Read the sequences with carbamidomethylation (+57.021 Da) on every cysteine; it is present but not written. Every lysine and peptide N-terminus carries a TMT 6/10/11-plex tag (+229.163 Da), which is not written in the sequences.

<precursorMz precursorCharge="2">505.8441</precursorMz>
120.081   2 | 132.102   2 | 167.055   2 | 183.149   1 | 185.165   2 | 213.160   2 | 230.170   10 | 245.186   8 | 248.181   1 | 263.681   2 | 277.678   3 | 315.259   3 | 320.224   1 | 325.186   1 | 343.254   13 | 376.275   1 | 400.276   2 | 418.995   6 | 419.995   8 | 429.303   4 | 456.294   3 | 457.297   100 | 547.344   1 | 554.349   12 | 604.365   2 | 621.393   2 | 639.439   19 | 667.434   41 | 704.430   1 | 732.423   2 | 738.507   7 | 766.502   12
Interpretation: LNPLVLL 90%; or LNPIVLL 5%
Mods: only the fixed ones
Molecular formula: C46[13C]4H88N9[15N]O11
Theoretical neutral mass: 1009.6739 Da
Matched intensity: 85%
Cleavages seen: 6 of 6
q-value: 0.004
Cleavage: one end was not made by the enzyme
Identified fragments for the leading candidate:
* 132.102 = y1+ +L
* 245.186 = y2+ +L
* 343.254 = b1+ +L
* 457.297 = b2+ +N
* 554.349 = b3+ +P
* 667.434 = b4+ +L
* 766.502 = b5+ +V
* 315.259 = a1+
* 429.303 = a2+
* 639.439 = a4+
* 738.507 = a5+
* 185.165 = int(LV-CO)
* 213.160 = int(LV)
* 325.186 = int(NPL)
* 230.170 = whole tag

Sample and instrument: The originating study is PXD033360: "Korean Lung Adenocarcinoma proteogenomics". The biological material was derived from Homo sapiens. Recorded for this sample: material: lung tissue; clinical group: never-smoker lung adenocarcinoma without EGFR or ALK alteration; extract: tryptic peptides, high-pH reversed-phase fraction, global proteome; fraction: 3. Peptides were produced with trypsin as the protease. Run on Q Exactive, fragmented with HCD.